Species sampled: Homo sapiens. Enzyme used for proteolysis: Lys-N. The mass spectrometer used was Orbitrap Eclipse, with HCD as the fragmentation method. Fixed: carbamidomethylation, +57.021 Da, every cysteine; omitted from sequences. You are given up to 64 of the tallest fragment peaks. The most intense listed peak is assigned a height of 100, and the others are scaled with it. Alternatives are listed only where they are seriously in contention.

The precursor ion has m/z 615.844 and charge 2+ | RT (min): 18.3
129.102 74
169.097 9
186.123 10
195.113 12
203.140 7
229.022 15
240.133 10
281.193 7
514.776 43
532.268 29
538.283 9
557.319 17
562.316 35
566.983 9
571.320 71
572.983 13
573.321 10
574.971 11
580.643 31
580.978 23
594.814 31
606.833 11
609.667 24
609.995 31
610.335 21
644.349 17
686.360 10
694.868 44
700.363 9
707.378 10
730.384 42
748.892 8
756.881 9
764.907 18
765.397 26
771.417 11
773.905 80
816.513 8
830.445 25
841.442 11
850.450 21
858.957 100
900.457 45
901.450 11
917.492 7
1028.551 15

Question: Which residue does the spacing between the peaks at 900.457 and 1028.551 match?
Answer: With a residue mass of 128.095, lysine (K) matches the gap of 128.094.

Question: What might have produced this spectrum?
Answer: KRAQSEAEKLA
Assignment confidence: secure
Alternatives: none in contention

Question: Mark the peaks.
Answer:
  203.140 y2
  571.320 b5
  700.363 b6
  771.417 b7
  900.457 b8
  1028.551 b9
  514.776 b9 2+
  562.316 b10-H2O 2+
  606.833 parent-H2O 2+